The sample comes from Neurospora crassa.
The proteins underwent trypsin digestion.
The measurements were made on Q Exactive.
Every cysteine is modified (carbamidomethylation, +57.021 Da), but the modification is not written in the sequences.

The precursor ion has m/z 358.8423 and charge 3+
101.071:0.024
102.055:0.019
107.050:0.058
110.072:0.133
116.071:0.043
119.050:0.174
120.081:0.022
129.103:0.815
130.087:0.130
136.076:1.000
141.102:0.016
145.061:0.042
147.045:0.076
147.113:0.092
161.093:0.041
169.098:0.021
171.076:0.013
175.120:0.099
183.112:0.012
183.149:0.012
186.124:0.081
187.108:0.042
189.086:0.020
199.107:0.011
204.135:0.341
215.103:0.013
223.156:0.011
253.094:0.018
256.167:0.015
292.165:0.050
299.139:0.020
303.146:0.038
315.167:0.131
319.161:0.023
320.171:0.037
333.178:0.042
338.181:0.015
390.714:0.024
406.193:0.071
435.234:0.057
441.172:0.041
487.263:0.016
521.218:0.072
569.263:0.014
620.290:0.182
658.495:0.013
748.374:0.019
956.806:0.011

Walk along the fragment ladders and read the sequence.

Precursor (3+) at m/z 358.8423: neutral mass 1073.505 Da.

y series | from C-terminus | start H2O + H+ (19.018):
y1 147.113: +128.095 = K
y2 204.135: +57.022 = G
y3 319.161: +115.026 = D
y4 406.193: +87.032 = S
y5 521.218: +115.025 = D
y6 620.290: +99.072 = V
y7 748.374: +128.084 = K
How far from the last y ion to MH+? 326.14 = possibly Y + Y

That gives [326.14 Da]KVDSDGK; these steps do not settle the rest.

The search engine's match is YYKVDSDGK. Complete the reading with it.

326.14 = YY (calculated 326.127)
Its calculated mass is 1073.503 Da, and the precursor gives 1073.505.

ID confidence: very high, 99%
Fragment assignments:
y1-H2O 129.103
y1-NH3 130.087
imm. Y 136.076
y1 147.113
y2-H2O 186.124
y2-NH3 187.108
y2 204.135
internal-VD 215.103
internal-YK 292.165
a2 299.139
y3 319.161
y4 406.193
y5 521.218
y6 620.290
y7 748.374